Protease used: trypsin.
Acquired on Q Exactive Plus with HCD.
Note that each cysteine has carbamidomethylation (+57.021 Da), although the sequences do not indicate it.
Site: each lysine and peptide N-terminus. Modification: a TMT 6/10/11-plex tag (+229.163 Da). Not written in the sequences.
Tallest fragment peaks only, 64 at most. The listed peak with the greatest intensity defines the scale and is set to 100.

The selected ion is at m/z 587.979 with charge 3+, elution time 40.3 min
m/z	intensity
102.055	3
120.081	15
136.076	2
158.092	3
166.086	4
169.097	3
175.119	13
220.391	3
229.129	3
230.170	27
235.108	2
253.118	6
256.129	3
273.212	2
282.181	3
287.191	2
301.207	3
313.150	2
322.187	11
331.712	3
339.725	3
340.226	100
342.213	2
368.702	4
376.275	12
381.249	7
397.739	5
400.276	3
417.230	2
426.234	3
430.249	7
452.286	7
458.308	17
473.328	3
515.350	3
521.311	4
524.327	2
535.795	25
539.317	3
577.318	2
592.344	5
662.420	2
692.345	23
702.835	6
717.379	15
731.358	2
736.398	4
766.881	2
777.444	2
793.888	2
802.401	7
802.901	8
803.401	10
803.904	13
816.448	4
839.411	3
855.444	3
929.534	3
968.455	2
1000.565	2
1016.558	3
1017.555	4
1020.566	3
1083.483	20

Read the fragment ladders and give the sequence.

The precursor m/z of 587.979 at charge 3+ translates to a neutral mass of 1760.915 Da.

b-ion series, N-terminus onward, starting at 1.007 (a proton):
b1 301.207: +300.200 = A with the terminal +229.16
b2 430.249: +129.042 = E
b3 577.318: +147.069 = F
b4 692.345: +115.027 = D
b5 839.411: +147.066 = F
b6 968.455: +129.044 = E
b7 1083.483: +115.028 = D
Last b ion to whole peptide (MH+, less water): 660.43 = a gap (residues unknown)

Together the steps give AEFDFED[660.43], with each open stretch written as its mass.

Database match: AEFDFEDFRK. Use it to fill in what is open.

660.43 = FRK(+229.16) (calculated 660.427)
The peptide's calculated mass is 1760.914 Da.

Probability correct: 0.99
Fragment assignments: 376.275 (y1 +K); 340.226 (y3^2 +FR); 397.739 (y4^2 +D); 535.795 (y6^2 +FE); 731.358 (y9^2 +EFD); 301.207 (b1 +A); 430.249 (b2 +E); 577.318 (b3 +F); 692.345 (b4 +D); 839.411 (b5 +F); 968.455 (b6 +E); 1083.483 (b7 +D); 515.350 (y2-NH3); 662.420 (y3-NH3); 331.712 (y3-NH3^2); 777.444 (y4-NH3); 273.212 (a1); 102.055 (immonium E); 120.081 (immonium F); 230.170 (whole tag)